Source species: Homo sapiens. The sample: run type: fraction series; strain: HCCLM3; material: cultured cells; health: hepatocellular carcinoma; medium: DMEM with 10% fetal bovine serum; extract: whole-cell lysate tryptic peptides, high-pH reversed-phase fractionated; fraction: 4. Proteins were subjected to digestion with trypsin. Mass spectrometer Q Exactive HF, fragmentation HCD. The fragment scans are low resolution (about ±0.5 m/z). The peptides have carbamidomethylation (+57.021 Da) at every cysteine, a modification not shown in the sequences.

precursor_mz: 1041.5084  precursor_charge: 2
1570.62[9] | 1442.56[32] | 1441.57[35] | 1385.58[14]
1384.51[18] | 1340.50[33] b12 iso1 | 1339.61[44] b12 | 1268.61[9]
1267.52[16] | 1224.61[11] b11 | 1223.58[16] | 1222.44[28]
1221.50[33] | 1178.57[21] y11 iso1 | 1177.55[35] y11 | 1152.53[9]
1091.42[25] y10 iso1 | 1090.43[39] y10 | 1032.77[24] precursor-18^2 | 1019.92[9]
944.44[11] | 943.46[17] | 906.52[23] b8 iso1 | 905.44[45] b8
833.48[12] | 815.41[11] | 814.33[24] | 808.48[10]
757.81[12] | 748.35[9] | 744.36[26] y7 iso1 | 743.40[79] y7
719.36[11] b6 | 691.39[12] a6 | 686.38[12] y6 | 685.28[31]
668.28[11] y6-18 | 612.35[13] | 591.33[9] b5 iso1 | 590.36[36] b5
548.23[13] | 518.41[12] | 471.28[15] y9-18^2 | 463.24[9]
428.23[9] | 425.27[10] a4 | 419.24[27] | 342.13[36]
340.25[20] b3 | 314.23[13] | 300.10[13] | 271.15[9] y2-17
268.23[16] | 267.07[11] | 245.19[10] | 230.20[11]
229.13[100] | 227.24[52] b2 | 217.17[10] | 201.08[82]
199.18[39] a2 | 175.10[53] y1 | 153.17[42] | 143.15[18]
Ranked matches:
1) IIILDEADSMTDGAQQALR + a sodium ion in place of a proton (+21.982 Da) (site open) (confidence 90%)
From protein: Replication factor C subunit 2 (RFC2, P35250)
Protein positions: 137-155
Precursor neutral mass: 2081.002 Da